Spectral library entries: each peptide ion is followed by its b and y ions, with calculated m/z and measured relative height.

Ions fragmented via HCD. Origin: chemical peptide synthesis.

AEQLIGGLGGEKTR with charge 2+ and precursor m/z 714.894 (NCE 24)
874.47 / 1000 = y9
442.23 / 469 = b4
987.56 / 444 = y10
329.15 / 328 = b3
614.85 / 312 = y12²⁺
647.35 / 204 = y6
555.31 / 199 = b5
817.45 / 176 = y8
1100.64 / 116 = y11
550.82 / 104 = y11²⁺
760.43 / 62 = y7
782.44 / 61 = b8
201.09 / 55 = b2
612.34 / 55 = b6
404.26 / 51 = y3
590.33 / 46 = y5
679.38 / 30 = y13²⁺
175.12 / 23 = y1
494.28 / 22 = y10²⁺
669.36 / 20 = b7

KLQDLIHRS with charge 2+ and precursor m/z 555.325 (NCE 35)
868.46 / 1000 = y7
740.40 / 622 = y6
981.55 / 602 = y8
625.38 / 602 = y5
399.21 / 528 = y3
512.29 / 455 = y4
242.19 / 361 = b2
262.15 / 260 = y2
106.05 / 224 = y1
434.74 / 223 = y7²⁺
491.28 / 180 = y8²⁺
502.80 / 180 = b8²⁺
370.24 / 156 = b3
485.27 / 152 = b4
598.36 / 58 = b5
711.44 / 50 = b6
848.50 / 40 = b7
256.65 / 20 = y4²⁺
313.19 / 20 = y5²⁺

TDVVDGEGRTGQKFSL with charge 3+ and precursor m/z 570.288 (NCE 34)
217.08 / 1000 = b2
647.82 / 344 = y12²⁺
316.15 / 326 = b3
697.36 / 298 = y13²⁺
590.31 / 270 = y11²⁺
219.13 / 166 = y2
929.43 / 130 = b9
746.89 / 110 = y14²⁺
1294.64 / 73 = y12
497.28 / 66 = y9²⁺
530.25 / 62 = b5
494.30 / 62 = y4
366.20 / 58 = y3
132.10 / 51 = y1
1179.61 / 47 = y11
993.55 / 36 = y9
804.40 / 31 = y15²⁺
415.22 / 23 = b4
465.22 / 22 = b9²⁺
561.80 / 18 = y10²⁺
1393.71 / 10 = y13
679.38 / 10 = y6
1122.59 / 10 = y10
780.43 / 9 = y7
672.33 / 9 = b13²⁺
745.87 / 5 = b14²⁺

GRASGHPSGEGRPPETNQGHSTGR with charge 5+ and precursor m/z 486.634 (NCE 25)
566.28 / 1000 = b6
621.96 / 503 = y18³⁺
589.61 / 344 = y17³⁺
560.60 / 319 = y16³⁺
283.64 / 284 = b6²⁺
420.22 / 271 = y4
624.96 / 175 = b19³⁺
498.58 / 105 = y14³⁺
640.80 / 101 = y12²⁺
557.28 / 77 = y5
468.72 / 75 = b10²⁺
279.14 / 72 = y5²⁺
525.25 / 60 = b16³⁺
383.86 / 56 = b12³⁺
375.69 / 55 = b8²⁺
563.27 / 55 = b17³⁺
333.19 / 54 = y3
429.22 / 50 = b5
497.23 / 49 = b11²⁺
307.65 / 41 = y6²⁺
614.30 / 40 = y6
840.40 / 38 = y16²⁺
491.57 / 35 = b15³⁺
605.95 / 34 = b18³⁺
427.54 / 28 = y12³⁺

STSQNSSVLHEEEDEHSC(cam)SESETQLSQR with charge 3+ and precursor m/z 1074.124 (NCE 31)
1215.51 / 1000 = y20²⁺
1158.97 / 949 = y19²⁺
1411.61 / 914 = y12
1308.56 / 687 = y22²⁺
948.47 / 540 = y8
1324.58 / 494 = y11
1409.10 / 478 = y24²⁺
1352.08 / 444 = y23²⁺
732.40 / 286 = y6
390.21 / 277 = y3
1164.55 / 273 = y10
839.36 / 266 = y14²⁺
774.84 / 240 = y13²⁺
1265.04 / 239 = y21²⁺
1025.92 / 232 = y17²⁺
905.38 / 195 = b16²⁺
861.44 / 188 = y7
1543.65 / 187 = b14
896.87 / 186 = y15²⁺
1090.44 / 185 = y18²⁺
1041.50 / 163 = b10
189.09 / 158 = b2

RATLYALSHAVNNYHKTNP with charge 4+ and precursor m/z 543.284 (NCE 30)
685.69 / 1000 = b18³⁺
116.07 / 997 = y1
676.38 / 505 = b6
542.80 / 377 = b10²⁺
706.38 / 321 = b13²⁺
613.99 / 280 = b16³⁺
442.28 / 264 = b4
647.67 / 246 = b17³⁺
605.34 / 222 = b5
649.35 / 206 = b12²⁺
507.28 / 199 = b9²⁺
691.33 / 199 = y12²⁺
648.33 / 194 = y17³⁺
596.32 / 191 = y5
876.49 / 175 = b8
592.33 / 164 = b11²⁺
647.82 / 158 = y11²⁺
789.46 / 141 = b7
579.29 / 127 = y10²⁺
787.91 / 98 = b14²⁺
461.23 / 89 = y12³⁺
459.26 / 87 = y4
432.21 / 76 = y11³⁺
856.44 / 73 = b15²⁺
571.29 / 73 = b15³⁺
747.88 / 71 = y13²⁺
329.19 / 62 = b3
920.48 / 57 = b16²⁺
498.92 / 53 = y13³⁺
438.75 / 51 = b8²⁺
783.39 / 49 = y14²⁺
338.69 / 48 = b6²⁺
298.66 / 45 = y5²⁺
380.19 / 35 = y6²⁺
230.11 / 29 = y2
522.60 / 28 = y14³⁺
331.16 / 27 = y3
576.95 / 22 = y15³⁺
921.47 / 21 = y16²⁺